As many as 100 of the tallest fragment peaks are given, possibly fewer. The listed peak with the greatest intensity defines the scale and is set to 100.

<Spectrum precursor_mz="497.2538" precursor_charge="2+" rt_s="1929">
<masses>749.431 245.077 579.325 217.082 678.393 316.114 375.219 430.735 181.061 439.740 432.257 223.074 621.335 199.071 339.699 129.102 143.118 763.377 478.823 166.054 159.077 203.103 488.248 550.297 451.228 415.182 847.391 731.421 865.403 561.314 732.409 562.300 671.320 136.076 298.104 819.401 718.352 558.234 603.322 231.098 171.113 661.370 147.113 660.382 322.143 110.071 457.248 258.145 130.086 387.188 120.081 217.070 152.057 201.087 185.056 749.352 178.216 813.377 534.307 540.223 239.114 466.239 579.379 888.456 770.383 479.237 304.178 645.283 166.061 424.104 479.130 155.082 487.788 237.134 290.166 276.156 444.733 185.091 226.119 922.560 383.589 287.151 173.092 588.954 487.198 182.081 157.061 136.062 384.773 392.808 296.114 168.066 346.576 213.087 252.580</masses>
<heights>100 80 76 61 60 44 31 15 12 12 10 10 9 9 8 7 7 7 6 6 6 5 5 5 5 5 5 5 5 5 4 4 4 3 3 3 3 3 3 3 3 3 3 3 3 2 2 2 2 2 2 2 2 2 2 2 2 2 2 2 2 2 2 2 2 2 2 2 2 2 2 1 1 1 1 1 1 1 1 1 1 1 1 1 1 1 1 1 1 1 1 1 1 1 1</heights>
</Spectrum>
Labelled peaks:
147.11	y1 +K
276.16	y2 +E
432.26	y3 +R
579.33	y4 +F
290.17	y4++
678.39	y5 +V
339.70	y5++
749.43	y6 +A
375.22	y6++
439.74	y7++ +E
245.08	b2 +DE
316.11	b3 +A
415.18	b4 +V
718.35	b6 +FR
847.39	b7 +E
129.10	y1-H2O
130.09	y1-NH3
258.15	y2-H2O
561.31	y4-H2O
562.30	y4-NH3
660.38	y5-H2O
661.37	y5-NH3
731.42	y6-H2O
732.41	y6-NH3
430.74	y7-H2O++
298.10	b3-H2O
217.08	a2
387.19	a4
819.40	a7
488.25	precursor-H2O++
143.12	int(AV-CO)
171.11	int(AV)
173.09	int(EA-CO)
201.09	int(EA)
304.18	int(FR)
120.08	immonium F
First choice: DEAVFREK
Confidence in the match: almost certain
Elemental formula: C43H68N12O15
Precursor mass error: +0.3 ppm
Bond coverage: 7 of 7
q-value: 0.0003
Species: Homo sapiens
Neutral mass: 992.493 Da
Residues the ladder does not order: none

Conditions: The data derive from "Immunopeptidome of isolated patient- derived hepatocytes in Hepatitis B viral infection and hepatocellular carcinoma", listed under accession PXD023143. Sample from Homo sapiens. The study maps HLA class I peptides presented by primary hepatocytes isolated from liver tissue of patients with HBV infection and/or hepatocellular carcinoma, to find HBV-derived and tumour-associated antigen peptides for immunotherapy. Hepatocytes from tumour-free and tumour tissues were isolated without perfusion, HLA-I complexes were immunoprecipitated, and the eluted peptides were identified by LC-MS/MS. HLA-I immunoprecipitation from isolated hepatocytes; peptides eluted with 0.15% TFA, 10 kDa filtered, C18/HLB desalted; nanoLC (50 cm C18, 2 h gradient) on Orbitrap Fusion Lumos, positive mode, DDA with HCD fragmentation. Sample conditions: extract: HLA-I bound peptides (immunoprecipitation). The peptides were measured without protease digestion. Recorded with HCD fragmentation (instrument: Orbitrap Fusion Lumos).